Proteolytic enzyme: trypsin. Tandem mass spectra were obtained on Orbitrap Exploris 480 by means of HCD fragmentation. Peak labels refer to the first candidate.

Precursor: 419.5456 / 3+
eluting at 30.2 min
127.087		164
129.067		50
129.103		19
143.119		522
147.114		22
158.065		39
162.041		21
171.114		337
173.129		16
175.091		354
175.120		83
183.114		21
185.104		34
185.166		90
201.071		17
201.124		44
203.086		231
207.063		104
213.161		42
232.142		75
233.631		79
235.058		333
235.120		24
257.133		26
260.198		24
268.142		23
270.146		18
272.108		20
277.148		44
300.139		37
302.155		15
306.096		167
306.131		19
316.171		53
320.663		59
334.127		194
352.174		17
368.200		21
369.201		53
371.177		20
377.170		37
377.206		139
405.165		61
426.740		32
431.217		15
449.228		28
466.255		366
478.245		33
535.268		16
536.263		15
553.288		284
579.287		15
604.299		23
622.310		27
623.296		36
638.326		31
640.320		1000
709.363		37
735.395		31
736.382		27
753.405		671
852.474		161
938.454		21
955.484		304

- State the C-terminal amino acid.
  Arginine, written R.

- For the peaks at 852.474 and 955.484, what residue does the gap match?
  They sit 103.010 apart, and that matches cysteine (C) (residue mass 103.009).

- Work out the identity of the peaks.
  y1 at 175.120; y2 at 232.142; y3 at 369.201; y3(2+) at 185.104; y4 at 466.255; y4(2+) at 233.631; y5 at 553.288; y5(2+) at 277.148; y6 at 640.320; y6(2+) at 320.663; y7 at 753.405; y7(2+) at 377.206; y8 at 852.474; y8(2+) at 426.740; y9 at 955.484; y9(2+) at 478.245; y11(2+) at 579.287; b2 at 171.114; b3 at 302.155; b4 at 405.165; y3-NH3 at 352.174; y4-NH3 at 449.228; y5-NH3 at 536.263; y5-H2O(2+) at 268.142; y6-H2O at 622.310; y6-NH3 at 623.296; y7-H2O at 735.395; y7-NH3 at 736.382; y7-H2O(2+) at 368.200; y9-NH3 at 938.454; a2 at 143.119; a4 at 377.170; LS-CO internal at 173.129; AM-CO internal at 175.091; LS-H2O internal at 183.114; VL-CO internal at 185.166; LS internal at 201.124; AM internal at 203.086; MC-CO internal at 207.063; VL internal at 213.161; MC internal at 235.058; PH internal at 235.120; AMC internal at 306.096; CVL internal at 316.171; MCV internal at 334.127

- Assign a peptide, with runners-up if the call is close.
    VAMCVLSSPHGR	99%

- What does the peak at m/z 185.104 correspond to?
  m/z 185.104 is assigned as y3(2+), that is, the last 3 residues (HGR), charge 2+.

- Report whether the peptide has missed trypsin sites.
  None were missed.

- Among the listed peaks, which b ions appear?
  b2, b3 and b4.

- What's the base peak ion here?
  mz=640.320; ion=y6; description=the last 6 residues (SSPHGR), charge 1+